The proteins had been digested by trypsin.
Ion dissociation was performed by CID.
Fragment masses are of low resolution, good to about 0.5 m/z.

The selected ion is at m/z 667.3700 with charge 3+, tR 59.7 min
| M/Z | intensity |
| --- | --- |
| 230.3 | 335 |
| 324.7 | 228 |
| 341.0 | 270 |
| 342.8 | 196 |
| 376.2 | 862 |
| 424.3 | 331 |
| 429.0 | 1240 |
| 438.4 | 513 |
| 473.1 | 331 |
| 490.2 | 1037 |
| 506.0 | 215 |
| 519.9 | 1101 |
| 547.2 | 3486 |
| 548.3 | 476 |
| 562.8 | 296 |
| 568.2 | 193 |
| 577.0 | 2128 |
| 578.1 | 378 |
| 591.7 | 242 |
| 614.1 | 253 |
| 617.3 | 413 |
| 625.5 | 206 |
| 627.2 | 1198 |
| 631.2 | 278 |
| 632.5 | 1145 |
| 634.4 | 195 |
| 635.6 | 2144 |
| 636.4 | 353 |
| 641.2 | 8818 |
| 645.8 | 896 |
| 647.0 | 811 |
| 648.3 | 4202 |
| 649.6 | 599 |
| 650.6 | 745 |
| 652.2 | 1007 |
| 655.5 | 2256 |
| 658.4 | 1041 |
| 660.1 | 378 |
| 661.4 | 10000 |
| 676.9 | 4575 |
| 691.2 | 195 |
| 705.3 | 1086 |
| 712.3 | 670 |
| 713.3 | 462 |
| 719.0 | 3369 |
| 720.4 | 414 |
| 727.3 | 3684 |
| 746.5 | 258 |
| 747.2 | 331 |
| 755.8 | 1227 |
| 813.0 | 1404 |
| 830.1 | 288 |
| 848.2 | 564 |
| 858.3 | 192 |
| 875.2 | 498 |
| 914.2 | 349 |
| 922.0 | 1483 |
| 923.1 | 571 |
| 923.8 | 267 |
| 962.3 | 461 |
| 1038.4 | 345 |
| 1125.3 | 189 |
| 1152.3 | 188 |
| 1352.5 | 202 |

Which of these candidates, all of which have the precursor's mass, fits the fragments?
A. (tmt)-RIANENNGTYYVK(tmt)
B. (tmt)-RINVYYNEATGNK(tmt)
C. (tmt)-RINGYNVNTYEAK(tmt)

B fits best. How many b and y ions does each candidate match? 4 for A, 23 for B and 4 for C.

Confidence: near certain, 99%
Ions assigned: 661.4 (p-H2O+++); 641.2 (b(8)++); 676.9 (b(9)++); 648.3 (y(4)+); 727.3 (b(10)++); 547.2 (y(3)+); 577.0 (b(7)++); 813.0 (b(12)++); 755.8 (b(11)++); 632.5 (b(8)-H2O++); 519.9 (b(6)++); 490.2 (y(2)+); 376.2 (y(1)+); 712.3 (b(4)+); 438.4 (b(5)++); 548.3 (y(3)+ 13C); 962.3 (y(7)+); 1038.4 (b(6)+); 324.7 (y(4)++); 1352.5 (b(9)+)